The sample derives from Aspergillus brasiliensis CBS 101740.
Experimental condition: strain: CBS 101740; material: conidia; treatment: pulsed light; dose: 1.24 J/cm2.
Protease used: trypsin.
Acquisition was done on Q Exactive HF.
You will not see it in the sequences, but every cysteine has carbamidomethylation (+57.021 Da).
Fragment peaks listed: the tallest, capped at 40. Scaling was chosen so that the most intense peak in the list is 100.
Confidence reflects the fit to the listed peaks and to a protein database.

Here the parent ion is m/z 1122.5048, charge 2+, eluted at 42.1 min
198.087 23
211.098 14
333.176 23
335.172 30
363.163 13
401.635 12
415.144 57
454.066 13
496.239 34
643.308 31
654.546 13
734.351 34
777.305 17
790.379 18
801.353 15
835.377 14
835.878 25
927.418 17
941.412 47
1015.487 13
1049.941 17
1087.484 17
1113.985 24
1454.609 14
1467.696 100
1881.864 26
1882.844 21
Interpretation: ASGFPDSDPASREHFFYGEK (confidence 90%)
Mods: none; Elemental formula: C101H138N26O33; Precursor error: +1.4 ppm; Intensity explained: 82%; Bonds covered: 8 of 19; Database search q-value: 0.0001; Order not fixed by the main ion series: A1-F4, P5-D6, S7-D8, P9-E13, G18-K20
Fragment matches:
  198.087 b(3)-H2O
  333.176 y(3)
  335.172 a(4)
  363.163 b(4)
  415.144 internal-PDSD
  496.239 y(4)
  643.308 y(5)
  734.351 y(12)²⁺
  777.305 b(8)
  790.379 y(6)
  801.353 b(15)²⁺
  835.377 y(14)²⁺
  835.878 y(14)²⁺ 13C
  927.418 y(7)
  941.412 y(16)²⁺
  1113.985 p-NH3²⁺
  1454.609 b(14)
  1467.696 y(12)
  1881.864 y(16)